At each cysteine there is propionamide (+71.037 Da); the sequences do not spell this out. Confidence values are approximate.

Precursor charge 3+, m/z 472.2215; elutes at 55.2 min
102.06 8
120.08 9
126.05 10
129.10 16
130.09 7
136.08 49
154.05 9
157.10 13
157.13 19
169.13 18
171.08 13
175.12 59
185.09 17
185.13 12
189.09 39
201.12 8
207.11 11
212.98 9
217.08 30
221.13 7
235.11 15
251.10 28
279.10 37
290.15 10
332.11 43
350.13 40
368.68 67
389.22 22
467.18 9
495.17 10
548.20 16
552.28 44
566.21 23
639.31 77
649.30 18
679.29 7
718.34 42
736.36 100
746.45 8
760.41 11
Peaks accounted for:
ion	m/z
Imm-E	102.06
Imm-Y	136.08
int. PS-CO	157.10
int. AL-CO	157.13
y1	175.12
int. PS	185.09
int. AL	185.13
a2	189.09
int. YA-CO	207.11
b2	217.08
int. YA	235.11
int. SY	251.10
int. DY	279.10
y2	290.15
b3	332.11
int. DYA	350.13
y6++	368.68
y3	389.22
a4	467.18
b4	495.17
b5-H2O	548.20
y4	552.28
b5	566.21
y5	639.31
b6	679.29
y6-H2O	718.34
y6	736.36
First choice: SEDYALPSYVDR
Probability: 99%
Formula: C62H91N15O23 | Mass error: +1.0 ppm | Explained intensity: 86% | Cleavages seen: 10 of 11 | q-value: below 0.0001 | Measured neutral mass: 1413.643 Da

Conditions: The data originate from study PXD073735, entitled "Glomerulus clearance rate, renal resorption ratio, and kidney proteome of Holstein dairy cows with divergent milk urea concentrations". Sample origin: Bos taurus. Conditions of this sample: strain: German Holstein; material: kidney cortex and medulla; medium: total mixed ration, 15% crude protein. Enzymatic digestion was performed using trypsin. Instrument | Q Exactive HF.